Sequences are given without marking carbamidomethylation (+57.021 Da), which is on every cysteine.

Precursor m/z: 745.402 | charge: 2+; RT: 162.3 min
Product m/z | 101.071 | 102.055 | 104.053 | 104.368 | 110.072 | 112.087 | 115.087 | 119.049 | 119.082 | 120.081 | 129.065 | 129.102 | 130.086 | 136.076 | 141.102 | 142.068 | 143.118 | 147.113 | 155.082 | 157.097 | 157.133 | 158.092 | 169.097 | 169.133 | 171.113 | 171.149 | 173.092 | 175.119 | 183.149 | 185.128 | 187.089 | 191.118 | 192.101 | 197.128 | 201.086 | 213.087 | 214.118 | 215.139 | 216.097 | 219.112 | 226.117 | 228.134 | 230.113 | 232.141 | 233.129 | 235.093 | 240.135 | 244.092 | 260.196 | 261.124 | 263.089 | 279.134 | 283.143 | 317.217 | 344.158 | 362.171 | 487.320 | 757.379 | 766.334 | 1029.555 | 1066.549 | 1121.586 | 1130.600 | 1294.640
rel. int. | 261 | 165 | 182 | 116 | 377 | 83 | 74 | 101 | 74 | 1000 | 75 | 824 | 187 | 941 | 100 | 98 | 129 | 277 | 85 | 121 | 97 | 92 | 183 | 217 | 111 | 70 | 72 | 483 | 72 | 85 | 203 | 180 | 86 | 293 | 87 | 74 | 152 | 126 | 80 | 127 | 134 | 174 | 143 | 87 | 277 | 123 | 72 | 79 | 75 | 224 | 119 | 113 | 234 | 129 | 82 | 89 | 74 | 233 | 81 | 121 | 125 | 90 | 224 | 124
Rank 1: VPYTGGLN(+0.98)AEAVGLK
Probability correct: 0.90
Other possibilities: none
Elemental formula: C67H108N16O22
Matched intensity: 35%
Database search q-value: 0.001
Protein's organism: Bordetella bronchiseptica
Precursor neutral mass: 1488.789 Da
Residues whose order the peaks leave open: V1-P2, G5-E10, A11-V12
Ion assignments: 136.076 -> immonium Y, 129.102 -> y1-18, 197.128 -> b2, 147.113 -> y1, 1130.600 -> y12, 169.133 -> a2, 130.086 -> y1-17, 228.134 -> internal GGL, 102.055 -> immonium E, 317.217 -> y3, 1029.555 -> y11, 362.171 -> internal PYT, 344.158 -> internal PYT-18, 216.097 -> internal TGG, 260.196 -> y2, 487.320 -> y5

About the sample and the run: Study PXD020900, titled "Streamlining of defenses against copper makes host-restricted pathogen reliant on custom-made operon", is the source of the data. Taxonomy: Bordetella bronchiseptica. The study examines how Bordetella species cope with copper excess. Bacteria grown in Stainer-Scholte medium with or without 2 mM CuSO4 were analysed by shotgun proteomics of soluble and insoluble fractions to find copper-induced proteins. The sample: material: cells; medium: Stainer-Scholte medium. Digestion of the proteins employed trypsin. The peptides were measured on Q Exactive.